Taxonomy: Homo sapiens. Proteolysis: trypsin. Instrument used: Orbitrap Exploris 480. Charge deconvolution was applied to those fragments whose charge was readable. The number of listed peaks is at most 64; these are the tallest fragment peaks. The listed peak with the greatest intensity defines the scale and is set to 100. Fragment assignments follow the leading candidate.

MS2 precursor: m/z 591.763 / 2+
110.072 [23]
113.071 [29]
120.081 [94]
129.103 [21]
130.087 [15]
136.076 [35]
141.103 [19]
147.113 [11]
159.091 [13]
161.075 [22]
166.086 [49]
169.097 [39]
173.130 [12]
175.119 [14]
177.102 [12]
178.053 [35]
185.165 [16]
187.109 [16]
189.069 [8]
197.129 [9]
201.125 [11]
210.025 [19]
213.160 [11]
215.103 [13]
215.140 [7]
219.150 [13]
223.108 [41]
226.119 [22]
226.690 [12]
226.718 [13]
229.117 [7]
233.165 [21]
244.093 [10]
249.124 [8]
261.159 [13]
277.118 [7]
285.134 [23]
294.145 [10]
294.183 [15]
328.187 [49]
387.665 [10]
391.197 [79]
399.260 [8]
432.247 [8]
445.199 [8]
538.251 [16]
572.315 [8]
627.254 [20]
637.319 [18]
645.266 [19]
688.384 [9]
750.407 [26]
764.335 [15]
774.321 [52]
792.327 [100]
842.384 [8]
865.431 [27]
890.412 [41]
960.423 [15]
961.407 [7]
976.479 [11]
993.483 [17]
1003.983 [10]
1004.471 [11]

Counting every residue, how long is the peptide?
A total of 11 residues.

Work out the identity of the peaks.
166.086 y1 +F; 223.108 y2 +G; 294.145 y3 +A; 391.197 y4 +P; 285.134 b2 +HF; 645.266 b6; 792.327 b7 +F; 445.199 b8 2+ +P; 960.423 b9 +A; 627.254 b6-H2O; 774.321 b7-H2O; 387.665 b7-H2O 2+; 764.335 a7; 226.119 internal-PAG; 110.072 imm H; 120.081 imm F

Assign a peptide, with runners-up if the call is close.
HFTDGSFPAGF - very strong, 99%

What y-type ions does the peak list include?
y1, y2, y3 and y4.

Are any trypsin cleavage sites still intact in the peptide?
Missed cleavages: none.

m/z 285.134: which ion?
m/z 285.134: b2, the first 2 residues (HF), charge 1+.

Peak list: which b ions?
b2, b6, b7, b8 and b9.